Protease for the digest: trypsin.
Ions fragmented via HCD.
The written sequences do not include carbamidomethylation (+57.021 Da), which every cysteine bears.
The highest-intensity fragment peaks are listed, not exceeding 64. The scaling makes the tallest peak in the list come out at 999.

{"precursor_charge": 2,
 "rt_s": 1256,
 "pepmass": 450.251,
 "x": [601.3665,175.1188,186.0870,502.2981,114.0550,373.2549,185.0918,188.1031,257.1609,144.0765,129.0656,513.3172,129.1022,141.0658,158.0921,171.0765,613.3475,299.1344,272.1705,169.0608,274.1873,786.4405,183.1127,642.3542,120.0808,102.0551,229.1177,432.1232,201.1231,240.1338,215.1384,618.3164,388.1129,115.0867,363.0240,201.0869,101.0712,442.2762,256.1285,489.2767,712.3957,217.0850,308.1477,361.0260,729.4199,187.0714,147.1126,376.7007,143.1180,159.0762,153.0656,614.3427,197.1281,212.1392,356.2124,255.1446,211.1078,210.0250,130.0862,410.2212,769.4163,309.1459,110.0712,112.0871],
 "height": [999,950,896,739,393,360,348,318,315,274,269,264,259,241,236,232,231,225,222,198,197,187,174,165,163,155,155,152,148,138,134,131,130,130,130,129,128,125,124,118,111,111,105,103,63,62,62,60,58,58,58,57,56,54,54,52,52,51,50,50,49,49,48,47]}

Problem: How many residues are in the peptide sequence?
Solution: Residue count: 8.

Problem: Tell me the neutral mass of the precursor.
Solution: From (m/z − 1.00728) × 2 we get 898.487 Da.

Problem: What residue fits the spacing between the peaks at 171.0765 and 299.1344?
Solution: That is a gap of 128.0579, so it matches glutamine (Q) (residue mass 128.0586).

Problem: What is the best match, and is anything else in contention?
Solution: [Acetyl]-AGQVEVVR (prob. 99%)

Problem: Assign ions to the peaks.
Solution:
- y5, 601.3665
- y1, 175.1188
- internal GQ, 186.0870
- y4, 502.2981
- b1, 114.0550
- y3, 373.2549
- y2-17, 257.1609
- y1-17, 158.0921
- b2, 171.0765
- b3, 299.1344
- y2, 274.1873
- y7, 786.4405
- immonium E, 102.0551
- internal VE, 229.1177
- internal VE-28, 201.1231
- immonium Q, 101.0712
- y6-17, 712.3957
- y6, 729.4199
- b2-18, 153.0656
- y6-18^2, 356.2124
- internal VE-18, 211.1078
- y7-17, 769.4163
- immonium R-17, 112.0871